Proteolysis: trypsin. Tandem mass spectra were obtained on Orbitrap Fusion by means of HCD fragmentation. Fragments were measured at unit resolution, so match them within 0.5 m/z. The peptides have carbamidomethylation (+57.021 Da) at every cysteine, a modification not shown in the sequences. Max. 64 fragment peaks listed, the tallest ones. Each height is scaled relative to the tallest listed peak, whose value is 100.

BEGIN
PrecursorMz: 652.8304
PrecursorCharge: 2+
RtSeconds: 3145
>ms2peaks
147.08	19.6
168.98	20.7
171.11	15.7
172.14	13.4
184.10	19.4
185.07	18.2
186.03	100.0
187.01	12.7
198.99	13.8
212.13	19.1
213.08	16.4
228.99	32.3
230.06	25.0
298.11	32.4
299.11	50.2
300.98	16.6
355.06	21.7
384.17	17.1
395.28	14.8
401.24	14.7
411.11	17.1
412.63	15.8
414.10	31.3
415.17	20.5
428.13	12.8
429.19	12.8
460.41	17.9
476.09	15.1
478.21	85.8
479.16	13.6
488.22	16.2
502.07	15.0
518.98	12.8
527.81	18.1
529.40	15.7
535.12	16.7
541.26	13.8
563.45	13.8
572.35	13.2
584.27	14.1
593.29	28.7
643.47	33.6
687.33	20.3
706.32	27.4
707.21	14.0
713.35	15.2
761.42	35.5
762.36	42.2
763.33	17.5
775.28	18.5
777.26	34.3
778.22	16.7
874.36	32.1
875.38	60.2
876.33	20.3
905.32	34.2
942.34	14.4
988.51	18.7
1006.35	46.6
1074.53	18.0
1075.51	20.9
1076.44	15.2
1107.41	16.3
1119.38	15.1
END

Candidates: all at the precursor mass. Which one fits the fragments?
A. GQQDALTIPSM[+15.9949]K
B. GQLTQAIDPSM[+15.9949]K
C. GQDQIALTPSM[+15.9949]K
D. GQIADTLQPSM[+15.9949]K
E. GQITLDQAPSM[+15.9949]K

Answer: B
Tally of matched b and y ions: 6 for A, 11 for B, 8 for C, 7 for D and 7 for E.

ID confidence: 99%
Ion assignments:
y1: 147.08
b2-17: 168.98
b2: 186.03
b3: 299.11
y4: 478.21
y4 iso1: 479.16
y5: 593.29
precursor-18^2: 643.47
y6: 706.32
y6 iso1: 707.21
y7: 777.26
y7 iso1: 778.22
y8: 905.32
y9: 1006.35
y10: 1119.38